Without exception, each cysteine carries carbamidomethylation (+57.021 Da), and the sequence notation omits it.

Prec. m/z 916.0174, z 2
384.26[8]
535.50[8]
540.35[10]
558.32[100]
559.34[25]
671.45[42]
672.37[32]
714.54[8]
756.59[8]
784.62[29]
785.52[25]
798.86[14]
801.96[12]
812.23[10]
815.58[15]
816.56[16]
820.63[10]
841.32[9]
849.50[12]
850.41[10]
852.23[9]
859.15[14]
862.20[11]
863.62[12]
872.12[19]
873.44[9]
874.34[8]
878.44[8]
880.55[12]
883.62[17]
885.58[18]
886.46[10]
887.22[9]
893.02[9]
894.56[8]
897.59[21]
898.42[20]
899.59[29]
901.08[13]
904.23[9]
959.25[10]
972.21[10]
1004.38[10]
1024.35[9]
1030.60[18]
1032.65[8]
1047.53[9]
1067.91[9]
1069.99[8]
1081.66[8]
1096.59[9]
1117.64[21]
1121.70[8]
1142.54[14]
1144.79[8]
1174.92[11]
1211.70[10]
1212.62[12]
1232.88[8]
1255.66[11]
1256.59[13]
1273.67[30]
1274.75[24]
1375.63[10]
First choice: SLAGQYDQAILLPNSLK, secure
Calculated monoisotopic mass: 1829.9887 Da
Precursor mass error: +17.2 ppm
Bonds covered: 6 of 16
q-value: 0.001
Stretches of unproven order: S1-Y6, Q8-A9, P13-K17
What each peak is:
558.32,y(5)
671.45,y(6)
784.62,y(7)
897.59,y(8)
1096.59,y(10)
1211.70,y(11)
1047.53,b(10)
1273.67,b(12)
540.35,y(5)-H2O
880.55,y(8)-NH3
1142.54,b(11)-H2O
1255.66,b(12)-H2O
559.34,y(5)+i
1274.75,b(12)+i

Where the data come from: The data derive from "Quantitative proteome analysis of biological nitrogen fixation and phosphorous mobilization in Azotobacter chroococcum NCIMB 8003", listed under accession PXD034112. Label-free quantitative proteomics of the free-living diazotroph Azotobacter chroococcum grown under nitrogen-fixing (diazotrophic) and/or phosphorus-mobilizing conditions. Cells were sampled at matched growth and consumption rates to compare proteome changes between conditions. The dataset was later reanalysed to test how statistical methods affect functional enrichment. Recorded for this sample: organism: Azotobacter chroococcum; strain: NCIMB 8003; material: cells. Digestion protease: trypsin. Acquisition: CID on Orbitrap Fusion. Fragment tolerance: 0.5 m/z.